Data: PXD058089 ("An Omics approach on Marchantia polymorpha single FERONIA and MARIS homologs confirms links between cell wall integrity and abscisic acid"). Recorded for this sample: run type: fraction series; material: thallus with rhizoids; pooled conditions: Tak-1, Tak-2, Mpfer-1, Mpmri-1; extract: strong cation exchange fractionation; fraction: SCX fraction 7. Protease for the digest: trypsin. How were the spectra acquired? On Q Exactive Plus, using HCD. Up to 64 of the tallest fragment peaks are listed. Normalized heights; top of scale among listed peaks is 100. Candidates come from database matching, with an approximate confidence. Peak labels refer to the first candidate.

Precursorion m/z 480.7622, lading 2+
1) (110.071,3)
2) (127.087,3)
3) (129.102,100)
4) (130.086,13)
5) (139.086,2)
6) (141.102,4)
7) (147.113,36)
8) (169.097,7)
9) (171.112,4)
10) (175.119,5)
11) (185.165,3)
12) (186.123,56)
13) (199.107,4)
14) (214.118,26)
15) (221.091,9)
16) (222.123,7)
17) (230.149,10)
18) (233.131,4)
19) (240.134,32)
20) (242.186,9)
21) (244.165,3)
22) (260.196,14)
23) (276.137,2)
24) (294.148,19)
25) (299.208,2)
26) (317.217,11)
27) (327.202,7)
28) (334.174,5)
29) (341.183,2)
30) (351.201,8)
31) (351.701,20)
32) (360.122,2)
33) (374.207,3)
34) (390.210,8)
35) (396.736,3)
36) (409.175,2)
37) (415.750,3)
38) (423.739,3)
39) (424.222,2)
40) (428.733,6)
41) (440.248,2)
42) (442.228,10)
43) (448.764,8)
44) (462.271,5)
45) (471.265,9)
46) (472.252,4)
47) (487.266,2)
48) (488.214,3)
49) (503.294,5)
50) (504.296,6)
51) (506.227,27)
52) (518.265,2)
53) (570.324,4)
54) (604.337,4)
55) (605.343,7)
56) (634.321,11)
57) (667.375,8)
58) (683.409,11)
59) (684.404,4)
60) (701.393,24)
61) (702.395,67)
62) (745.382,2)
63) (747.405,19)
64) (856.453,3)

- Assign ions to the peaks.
  y1-18 = 129.102, a2 = 186.123, y1 = 147.113, y4 = 506.227, b2 = 214.118, y6 = 747.405, y2 = 294.148, y1-17 = 130.086, y6-64 = 683.409, y5 = 634.321, y4-64 = 442.228, y2-64 = 230.149, b6 = 667.375, precursor-64^2 = 448.764, b3 = 327.202, precursor-17^2 = 472.252, y5-64 = 570.324, y7^2 = 423.739, y4-18 = 488.214, y6^2 = 374.207, int(PDM[+15.9949]) = 360.122, y2-18 = 276.137, int(KPD) = 341.183, a3 = 299.208, y3 = 409.175

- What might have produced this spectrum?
  NVLKPDM[+15.9949]K (near certain)

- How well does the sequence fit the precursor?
  We calculate m/z 480.7628, so the error is -1.2 ppm.

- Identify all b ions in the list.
  b2, b3 and b6.